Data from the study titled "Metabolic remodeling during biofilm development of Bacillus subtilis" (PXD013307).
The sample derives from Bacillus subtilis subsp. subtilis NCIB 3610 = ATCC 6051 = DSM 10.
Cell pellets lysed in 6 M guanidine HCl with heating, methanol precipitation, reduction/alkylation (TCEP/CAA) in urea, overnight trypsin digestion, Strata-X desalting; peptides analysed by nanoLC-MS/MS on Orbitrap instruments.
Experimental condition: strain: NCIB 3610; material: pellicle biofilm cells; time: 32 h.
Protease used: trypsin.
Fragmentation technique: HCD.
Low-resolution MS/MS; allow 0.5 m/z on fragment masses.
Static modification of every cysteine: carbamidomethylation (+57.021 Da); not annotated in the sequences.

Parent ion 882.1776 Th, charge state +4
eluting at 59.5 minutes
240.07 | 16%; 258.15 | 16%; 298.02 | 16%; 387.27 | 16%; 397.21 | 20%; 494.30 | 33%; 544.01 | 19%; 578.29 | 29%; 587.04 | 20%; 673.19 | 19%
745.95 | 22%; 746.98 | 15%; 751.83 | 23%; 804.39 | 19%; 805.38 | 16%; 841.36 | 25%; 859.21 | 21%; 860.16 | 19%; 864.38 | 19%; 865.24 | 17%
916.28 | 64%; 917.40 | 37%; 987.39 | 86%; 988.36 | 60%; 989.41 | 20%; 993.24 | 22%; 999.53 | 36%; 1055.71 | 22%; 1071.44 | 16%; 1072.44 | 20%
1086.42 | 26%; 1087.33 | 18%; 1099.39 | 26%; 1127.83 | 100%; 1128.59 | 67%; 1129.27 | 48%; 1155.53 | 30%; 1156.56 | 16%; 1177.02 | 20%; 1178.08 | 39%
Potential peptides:
#1 N(+0.98)GYHGDTIGAVSVGSIELFHHVYGPLMFESYK (90%)
Modifications: deamidation on N1
Formula: C162H233N39O48S
Theoretical neutral mass: 3524.6711 Da
Precursor error: +2.9 ppm
Matched intensity: 55%
Organism: Bacillus subtilis
Residues whose order the peaks leave open: N1-I8, I16-Y23, G24-P25, F28-E29, S30-K32
Peak assignments: y3 397.21, y5 673.19, y6 804.39, y7 917.40, y9 1071.44, y17²⁺ 1055.71, y18²⁺ 1099.39, y19²⁺ 1127.83, y20²⁺ 1177.02, b8 859.21, b9 916.28, b10 987.39, b10²⁺ 494.30, b11 1086.42, b11²⁺ 544.01, b12-H2O 1155.53, b10 isotope 988.36, b11 isotope 1087.33, b12-H2O isotope 1156.56